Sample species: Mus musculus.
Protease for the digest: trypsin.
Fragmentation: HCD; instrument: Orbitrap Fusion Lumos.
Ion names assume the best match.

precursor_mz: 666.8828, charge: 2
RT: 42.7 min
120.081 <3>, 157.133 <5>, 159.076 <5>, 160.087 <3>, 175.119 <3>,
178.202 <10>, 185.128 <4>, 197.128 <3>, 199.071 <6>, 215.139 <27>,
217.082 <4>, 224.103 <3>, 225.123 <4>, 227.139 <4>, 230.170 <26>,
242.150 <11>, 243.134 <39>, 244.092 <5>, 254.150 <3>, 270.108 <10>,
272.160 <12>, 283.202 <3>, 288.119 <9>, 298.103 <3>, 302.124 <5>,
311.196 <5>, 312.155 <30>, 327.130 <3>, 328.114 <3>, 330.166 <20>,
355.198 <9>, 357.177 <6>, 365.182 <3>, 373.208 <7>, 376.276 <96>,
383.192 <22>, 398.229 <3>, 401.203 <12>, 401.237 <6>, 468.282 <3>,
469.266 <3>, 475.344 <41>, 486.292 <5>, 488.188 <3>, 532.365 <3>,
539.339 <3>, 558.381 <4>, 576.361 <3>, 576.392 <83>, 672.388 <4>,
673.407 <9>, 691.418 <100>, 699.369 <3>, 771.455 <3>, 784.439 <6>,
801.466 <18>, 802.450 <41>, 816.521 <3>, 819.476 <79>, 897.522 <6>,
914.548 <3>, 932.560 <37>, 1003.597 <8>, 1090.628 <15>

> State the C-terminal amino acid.
That is lysine (K).

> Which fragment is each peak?
  376.276 y1
  475.344 y2
  576.392 y3
  691.418 y4
  819.476 y5
  932.560 y6
  1003.597 y7
  1090.628 y8
  243.134 b2
  330.166 b3
  401.203 b4
  558.381 y3-H2O
  673.407 y4-H2O
  801.466 y5-H2O
  802.450 y5-NH3
  401.237 y5-H2O++
  914.548 y6-H2O
  225.123 b2-H2O
  312.155 b3-H2O
  383.192 b4-H2O
  215.139 a2
  373.208 a4
  157.133 AL-CO internal
  159.076 SA internal
  185.128 AL internal
  199.071 ES-H2O internal
  217.082 ES internal
  242.150 LQ internal
  244.092 QD internal
  254.150 SAL-H2O internal
  270.108 ESA-H2O internal
  272.160 SAL internal
  288.119 ESA internal
  357.177 LQD internal
  230.170 cleaved tag

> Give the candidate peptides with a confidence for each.
LESALQDTVK(tmt)
Estimated confidence: high, 99%

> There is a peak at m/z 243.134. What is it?
That's b2 at m/z 243.134, in other words the first 2 residues (LE), charge 1+.

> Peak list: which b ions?
b2, b3 and b4.

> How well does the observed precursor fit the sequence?
m/z calculated: 666.8822. Resulting error: +0.8 ppm.

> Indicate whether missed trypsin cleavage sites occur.
The peptide contains none.